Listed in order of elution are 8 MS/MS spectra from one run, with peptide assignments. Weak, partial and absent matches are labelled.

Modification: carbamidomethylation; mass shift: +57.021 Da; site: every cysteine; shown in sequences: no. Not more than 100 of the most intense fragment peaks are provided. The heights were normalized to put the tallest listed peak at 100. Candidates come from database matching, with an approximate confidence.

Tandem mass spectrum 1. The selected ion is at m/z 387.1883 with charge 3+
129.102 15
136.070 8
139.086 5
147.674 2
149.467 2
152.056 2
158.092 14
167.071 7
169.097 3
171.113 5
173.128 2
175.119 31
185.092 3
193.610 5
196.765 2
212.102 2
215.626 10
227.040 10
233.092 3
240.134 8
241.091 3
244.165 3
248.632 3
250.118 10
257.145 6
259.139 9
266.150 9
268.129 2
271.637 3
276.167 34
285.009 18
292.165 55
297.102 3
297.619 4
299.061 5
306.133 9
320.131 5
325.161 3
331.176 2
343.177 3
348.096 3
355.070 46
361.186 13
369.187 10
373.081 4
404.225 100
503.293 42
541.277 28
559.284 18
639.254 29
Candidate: KYS(ph)PTVQTR - firm, 98%
Formula: C47H79N14O18P | Precursor mass error: -0.3 ppm | Explained intensity: 57% | Protein match: Periplakin (PPL, O60437) | Residues: 12-20 | Termini: one end was not made by the enzyme
Peaks accounted for:
  158.09 y1-NH3+
  175.12 y1+
  193.61 y3-H2O++
  259.14 y2-NH3+
  276.17 y2+
  292.17 b2+
  320.13 b5-H2O++
  361.19 b3-H3PO4+
  404.23 y3+
  503.29 y4+
  559.28 b5-H3PO4+
  639.25 b5-H2O+

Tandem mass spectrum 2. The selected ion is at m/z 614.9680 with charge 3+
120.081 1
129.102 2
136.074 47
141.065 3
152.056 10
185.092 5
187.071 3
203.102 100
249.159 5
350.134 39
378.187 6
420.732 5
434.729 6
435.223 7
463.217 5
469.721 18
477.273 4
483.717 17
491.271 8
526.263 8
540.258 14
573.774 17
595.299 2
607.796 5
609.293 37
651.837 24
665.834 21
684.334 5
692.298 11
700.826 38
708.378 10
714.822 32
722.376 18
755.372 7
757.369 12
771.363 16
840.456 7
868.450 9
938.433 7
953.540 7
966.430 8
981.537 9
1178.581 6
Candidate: ADYIPSHRHS(ph)AIIVPS - tentative, 55%; or ADYIPS(ph)HRHSAIIVPS - speculative, 35%
Protein match: Tyrosine-protein phosphatase non-receptor type 14 (PTPN14, Q15678) | Residues: 423-438
Peaks accounted for, taking the likeliest candidate:
  136.07 imm Y
  185.09 y2-H2O+
  187.07 b2+
  203.10 y2+
  350.13 b3+
  435.22 a4+
  463.22 b4+
  573.77 b10-H3PO4++
  609.29 parent-NH3+++
  665.83 b12-H3PO4++
  714.82 b12++
  722.38 b13-H3PO4++
  771.36 b13++
  1178.58 y10-H2O+

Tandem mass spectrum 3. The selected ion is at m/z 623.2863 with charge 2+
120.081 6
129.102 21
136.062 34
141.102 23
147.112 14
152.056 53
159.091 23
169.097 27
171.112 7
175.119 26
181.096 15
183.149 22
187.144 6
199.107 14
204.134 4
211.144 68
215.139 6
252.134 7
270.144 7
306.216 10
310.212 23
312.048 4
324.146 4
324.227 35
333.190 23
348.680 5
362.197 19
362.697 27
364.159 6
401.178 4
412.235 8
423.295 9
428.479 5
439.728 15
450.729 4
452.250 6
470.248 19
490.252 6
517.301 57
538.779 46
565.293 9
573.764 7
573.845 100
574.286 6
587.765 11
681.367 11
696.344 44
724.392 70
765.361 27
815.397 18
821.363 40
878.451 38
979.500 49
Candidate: APTLS(ph)PEHWK - firm, 99%
Formula: C54H81N14O18P | Precursor mass error: -0.8 ppm | Explained intensity: 38% | Protein match: Chromosome alignment-maintaining phosphoprotein 1 (CHAMP1, Q96JM3) | Residues: 401-410 | Termini: one end was not made by the enzyme
Peaks accounted for:
  129.10 y1-H2O+
  141.10 a2+
  147.11 y1+
  159.09 imm W
  169.10 b2+
  252.13 b3-H2O+
  270.14 b3+
  333.19 y2+
  348.68 y5++
  364.16 internal PEH
  439.73 y7-H3PO4++
  452.25 b5-H3PO4+
  470.25 y3+
  490.25 y8-H3PO4++
  538.78 y9-H3PO4++
  587.77 y9++
  696.34 y5+
  765.36 y6-H3PO4+
  815.40 b8-H3PO4+
  878.45 y7-H3PO4+
  979.50 y8-H3PO4+

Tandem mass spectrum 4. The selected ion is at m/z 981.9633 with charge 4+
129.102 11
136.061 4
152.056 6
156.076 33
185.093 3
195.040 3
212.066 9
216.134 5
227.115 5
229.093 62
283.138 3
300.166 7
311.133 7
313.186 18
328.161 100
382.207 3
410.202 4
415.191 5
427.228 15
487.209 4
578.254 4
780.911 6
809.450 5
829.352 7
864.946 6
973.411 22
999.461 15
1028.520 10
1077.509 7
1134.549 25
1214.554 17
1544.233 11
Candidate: NNVVPSKPGASAISHTVST(ph)PELANMQLQGSHNYSTAH - speculative, 35%; or NNVVPSKPGASAISHTVS(ph)TPELANMQLQGSHNYSTAH - speculative, 20%; or NNVVPSKPGASAISHTVS(ph)TPELANMQLQGSHNYTSAH - speculative, 10%; or NNVVPSKPGAS(ph)AISHTVSTPELANMQLQGSHNYSTAH - speculative, 5%
Peaks accounted for, taking the likeliest candidate:
  156.08 y1+
  185.09 internal PS
  212.07 b2-NH3+
  216.13 internal SK
  227.12 y2+
  229.09 b2+
  300.17 a3+
  311.13 b3-NH3+
  313.19 internal NVV
  328.16 b3+
  410.20 b4-NH3+
  415.19 y4+
  427.23 b4+
  487.21 y9++
  578.25 y5+
  780.91 b16++
  829.35 y7+
  864.95 b18-H2O++
  973.41 y9+
  999.46 y18++
  1028.52 b21-H3PO4++
  1077.51 b21++
  1214.55 y11+

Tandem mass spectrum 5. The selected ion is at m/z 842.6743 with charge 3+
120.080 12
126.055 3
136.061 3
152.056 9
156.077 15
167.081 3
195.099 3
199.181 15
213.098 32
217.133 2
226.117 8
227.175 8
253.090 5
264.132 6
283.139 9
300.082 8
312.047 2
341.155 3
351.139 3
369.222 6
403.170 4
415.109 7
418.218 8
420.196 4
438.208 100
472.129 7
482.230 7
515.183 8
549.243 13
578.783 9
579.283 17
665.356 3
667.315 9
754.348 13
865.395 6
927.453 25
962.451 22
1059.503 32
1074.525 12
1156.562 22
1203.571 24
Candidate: LLSVHDFDFEGDS(ph)DDSTQPQGH - good, 95%
Formula: C104H149N28O44P | Precursor mass error: -0.4 ppm | Explained intensity: 63% | Protein match: Melanophilin (MLPH, Q9BV36) | Residues: 189-210 | Termini: one end was not made by the enzyme
Peaks accounted for:
  120.08 imm F
  156.08 y1+
  199.18 a2+
  213.10 y2+
  226.12 internal QP
  227.18 b2+
  253.09 internal HD
  283.14 internal PQG
  341.16 y3+
  420.20 y4-H2O+
  438.21 y4+
  515.18 internal HDFD
  549.24 y5-NH3+
  665.36 b6+
  667.32 y6+
  754.35 y7+
  927.45 b8+
  1074.53 b9+
  1203.57 b10+

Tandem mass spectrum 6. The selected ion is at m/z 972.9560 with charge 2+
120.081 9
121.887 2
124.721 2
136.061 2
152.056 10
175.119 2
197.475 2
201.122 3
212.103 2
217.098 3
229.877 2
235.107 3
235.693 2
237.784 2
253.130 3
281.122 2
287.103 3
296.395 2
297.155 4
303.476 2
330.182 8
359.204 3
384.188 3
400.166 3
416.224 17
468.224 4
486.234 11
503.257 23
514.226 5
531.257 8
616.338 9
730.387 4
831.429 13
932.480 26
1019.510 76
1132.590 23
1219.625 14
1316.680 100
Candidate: FSLS(ph)NPSLSTTNLSGPSR - fair, 80%; or FS(ph)LSNPSLSTTNLSGPSR - speculative, 20%
Protein match: CREB-regulated transcription coactivator 3 (CRTC3, Q6UUV7) | Residues: 367-384
Peaks accounted for, taking the likeliest candidate:
  120.08 imm F
  175.12 y1+
  201.12 internal SL
  212.10 internal NP
  217.10 b2-H2O+
  235.11 b2+
  330.18 b3-H2O+
  359.20 y3+
  416.22 y4+
  486.23 y5-NH3+
  503.26 y5+
  531.26 b5-H3PO4+
  616.34 y6+
  730.39 y7+
  831.43 y8+
  932.48 y9+
  1019.51 y10+
  1132.59 y11+
  1219.63 y12+
  1316.68 y13+

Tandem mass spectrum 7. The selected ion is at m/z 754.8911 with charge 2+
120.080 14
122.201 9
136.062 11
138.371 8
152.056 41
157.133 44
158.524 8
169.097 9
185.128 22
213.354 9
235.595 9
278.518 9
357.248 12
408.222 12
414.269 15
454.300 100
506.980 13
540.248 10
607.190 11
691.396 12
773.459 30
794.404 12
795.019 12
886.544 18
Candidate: ALSS(ph)PSLAFTPPIK - fair, 70%; or ALS(ph)SPSLAFTPPIK - speculative, 10%
Peaks accounted for, taking the likeliest candidate:
  120.08 imm F
  157.13 a2+
  185.13 b2+
  357.25 y3+
  454.30 y4+
  773.46 y7+
  886.54 y8+

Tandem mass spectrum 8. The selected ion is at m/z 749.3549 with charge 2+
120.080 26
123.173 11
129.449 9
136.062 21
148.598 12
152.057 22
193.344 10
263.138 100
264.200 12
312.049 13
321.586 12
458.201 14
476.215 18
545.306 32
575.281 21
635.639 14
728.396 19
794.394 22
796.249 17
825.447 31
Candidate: VSS(ph)GYVPPPVATPF - tentative, 45%; or VS(ph)SGYVPPPVATPF - tentative, 45%
Protein match: Zyxin (ZYX, Q15942) | Residues: 168-181
Peaks accounted for, taking the likeliest candidate:
  120.08 imm F
  263.14 y2+
  476.22 b5-H3PO4+
  575.28 b6-H3PO4+
  728.40 y7+
  825.45 y8+

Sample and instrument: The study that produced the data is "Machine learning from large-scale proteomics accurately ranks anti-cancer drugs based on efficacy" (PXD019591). Origin (species): Homo sapiens. enzyme=trypsin. Instrument of acquisition: Q Exactive Plus.